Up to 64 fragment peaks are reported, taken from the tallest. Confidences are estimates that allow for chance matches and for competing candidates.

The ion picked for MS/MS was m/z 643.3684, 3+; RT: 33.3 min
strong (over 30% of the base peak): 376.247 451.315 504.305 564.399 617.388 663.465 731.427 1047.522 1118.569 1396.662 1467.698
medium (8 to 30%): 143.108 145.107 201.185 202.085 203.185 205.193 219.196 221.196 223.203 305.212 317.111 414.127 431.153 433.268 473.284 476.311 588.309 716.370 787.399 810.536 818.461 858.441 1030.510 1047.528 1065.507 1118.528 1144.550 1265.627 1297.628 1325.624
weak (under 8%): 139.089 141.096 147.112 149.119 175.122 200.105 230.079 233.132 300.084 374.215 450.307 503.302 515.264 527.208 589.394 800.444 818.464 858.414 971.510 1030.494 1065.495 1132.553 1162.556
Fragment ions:
| m/z | ion |
|---|---|
| 451.315 | y(1) |
| 564.399 | y(2) |
| 663.465 | y(3) |
| 810.536 | y(4) |
| 376.247 | b(1) |
| 433.268 | b(2) |
| 504.305 | b(3) |
| 617.388 | b(4) |
| 731.427 | b(5) |
| 818.464 | b(6) |
| 1047.528 | b(8) |
| 1118.569 | b(9) |
| 1265.627 | b(10) |
| 800.444 | b(6)-H2O |
| 1030.510 | b(8)-NH3 |
| 476.311 | a(3) |
| 589.394 | a(4) |
| 305.212 | cleaved tag |
Sequence: (+304.21)-AGALNSNDAFVLK(+304.21)
P(correct): 0.99
Modifications: an iTRAQ 8-plex tag on the N-terminus and an iTRAQ 8-plex tag on K13
Calculated monoisotopic mass: 1927.0988 Da
Mass error: -8.0 ppm
Precursor neutral mass: 1927.083 Da
Order not fixed by the main ion series: N7-D8

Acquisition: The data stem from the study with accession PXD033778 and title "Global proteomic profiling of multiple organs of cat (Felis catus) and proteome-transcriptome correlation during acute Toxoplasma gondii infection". Taxonomy: Felis catus. Recorded for this sample: time: 7 days post-infection. Digested with trypsin. The mass spectrometer was TripleTOF 5600.